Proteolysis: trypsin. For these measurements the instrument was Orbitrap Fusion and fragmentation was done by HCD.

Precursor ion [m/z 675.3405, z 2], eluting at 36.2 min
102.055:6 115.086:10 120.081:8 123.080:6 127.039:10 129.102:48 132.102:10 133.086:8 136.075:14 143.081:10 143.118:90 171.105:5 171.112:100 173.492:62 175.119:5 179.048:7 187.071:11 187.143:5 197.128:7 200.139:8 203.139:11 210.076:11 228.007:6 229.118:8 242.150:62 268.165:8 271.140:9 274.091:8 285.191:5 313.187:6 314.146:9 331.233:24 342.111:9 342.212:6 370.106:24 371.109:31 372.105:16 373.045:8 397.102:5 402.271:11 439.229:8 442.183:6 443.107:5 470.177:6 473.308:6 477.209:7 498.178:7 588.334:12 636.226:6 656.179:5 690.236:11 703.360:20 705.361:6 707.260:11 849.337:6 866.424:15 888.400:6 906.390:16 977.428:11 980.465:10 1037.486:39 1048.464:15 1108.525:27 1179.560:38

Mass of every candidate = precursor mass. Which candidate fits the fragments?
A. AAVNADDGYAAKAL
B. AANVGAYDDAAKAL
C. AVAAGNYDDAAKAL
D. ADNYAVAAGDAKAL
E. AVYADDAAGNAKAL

C
b and y ions matched to peaks: 8 for A, 9 for B, 15 for C, 5 for D and 6 for E.

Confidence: 99%
Assigned peaks: {"b2": 171.112, "a2": 143.118, "b3": 242.150, "y10": 1037.486, "y12": 1179.560, "y11": 1108.525, "y3": 331.233, "y7": 703.360, "y8": 866.424, "Imm-Y": 136.075, "y6": 588.334, "y4": 402.271, "y2": 203.139, "internal-DA": 187.071, "y9": 980.465, "internal-AA": 143.081, "y1": 132.102, "internal-AA-CO": 115.086, "internal-AAGN": 314.146, "internal-AK": 200.139, "b4": 313.187, "internal-AAKA": 342.212, "y5": 473.308, "a4": 285.191}